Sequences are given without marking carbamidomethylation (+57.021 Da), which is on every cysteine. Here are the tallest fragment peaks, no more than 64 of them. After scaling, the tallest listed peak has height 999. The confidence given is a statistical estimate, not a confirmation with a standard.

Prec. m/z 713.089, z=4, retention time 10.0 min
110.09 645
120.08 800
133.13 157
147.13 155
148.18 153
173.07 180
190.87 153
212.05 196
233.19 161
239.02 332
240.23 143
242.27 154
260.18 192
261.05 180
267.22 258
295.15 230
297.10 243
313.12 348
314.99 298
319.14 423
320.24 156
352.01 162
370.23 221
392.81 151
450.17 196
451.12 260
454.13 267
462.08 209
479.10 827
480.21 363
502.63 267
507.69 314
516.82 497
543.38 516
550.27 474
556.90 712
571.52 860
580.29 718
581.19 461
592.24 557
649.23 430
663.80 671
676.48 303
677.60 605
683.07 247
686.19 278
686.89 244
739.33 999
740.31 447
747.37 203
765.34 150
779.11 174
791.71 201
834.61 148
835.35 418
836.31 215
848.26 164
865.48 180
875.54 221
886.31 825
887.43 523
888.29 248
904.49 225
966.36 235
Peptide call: HTGPGILSMANAGPNTNDSQFFICTAK (0.90)
Monoisotopic mass: 2848.3272 Da
Matched intensity: 35%
Bond coverage: 9 of 26
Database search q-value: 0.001
Measured neutral mass: 2848.327 Da
Order not shown by the fragments: H1-T2, G3-G5, I6-S19, T25-A26
Identified fragments:
  739.33 y6
  479.10 y4
  886.31 y7
  120.08 F immonium
  110.09 H immonium
  592.24 y5
  887.43 y7 isotope
  740.31 y6 isotope
  319.14 y3
  480.21 y4 isotope
  239.02 b2
  507.69 y8^2+
  370.23 y6^2+
  450.17 b5
  147.13 y1

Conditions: Protease: trypsin. Instrument | Orbitrap Fusion Lumos. Fragments were measured at unit resolution, so match them within 0.5 m/z.